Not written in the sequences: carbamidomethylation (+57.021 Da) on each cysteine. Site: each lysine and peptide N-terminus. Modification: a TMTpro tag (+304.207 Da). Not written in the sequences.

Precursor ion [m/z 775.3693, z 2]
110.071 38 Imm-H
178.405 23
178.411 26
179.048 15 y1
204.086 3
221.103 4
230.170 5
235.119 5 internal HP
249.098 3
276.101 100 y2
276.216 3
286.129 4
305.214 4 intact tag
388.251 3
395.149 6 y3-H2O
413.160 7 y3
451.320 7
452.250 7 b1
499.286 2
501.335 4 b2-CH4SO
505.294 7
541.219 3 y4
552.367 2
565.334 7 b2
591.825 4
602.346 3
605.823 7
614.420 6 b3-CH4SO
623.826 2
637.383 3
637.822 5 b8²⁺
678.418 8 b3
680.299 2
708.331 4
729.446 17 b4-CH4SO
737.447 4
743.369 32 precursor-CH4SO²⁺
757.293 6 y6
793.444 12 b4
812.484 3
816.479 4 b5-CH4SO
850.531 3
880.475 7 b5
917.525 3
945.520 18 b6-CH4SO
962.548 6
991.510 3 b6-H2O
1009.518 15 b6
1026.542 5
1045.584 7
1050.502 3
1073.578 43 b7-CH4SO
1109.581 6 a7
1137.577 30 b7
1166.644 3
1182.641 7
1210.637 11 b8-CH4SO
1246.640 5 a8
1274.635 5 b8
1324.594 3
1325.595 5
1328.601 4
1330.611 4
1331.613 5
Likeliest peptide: M(ox)LLDSEQHPC 0.99
Calculated monoisotopic mass: 1548.7237 Da
Backbone bonds with an ion: 9 of 9
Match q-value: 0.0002
Precursor neutral mass: 1548.724 Da
Specificity: one end was not made by the enzyme
Stretches of unproven order: none

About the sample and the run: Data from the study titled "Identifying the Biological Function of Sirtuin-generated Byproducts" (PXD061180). Sample organism: Homo sapiens. The study asks whether O-acetyl-ADP-ribose, a byproduct of sirtuin deacetylation, and related metabolites bind proteins. HCT116 cell lysates were treated with water or each metabolite, heated over a temperature gradient, and the soluble proteome was quantified in one TMTpro multiplex using a proteome integral solubility (PISA) assay. The runs are basic reversed-phase fractions of that single multiplex. Protease: trypsin. For these measurements the instrument was Orbitrap Fusion Lumos and fragmentation was done by HCD.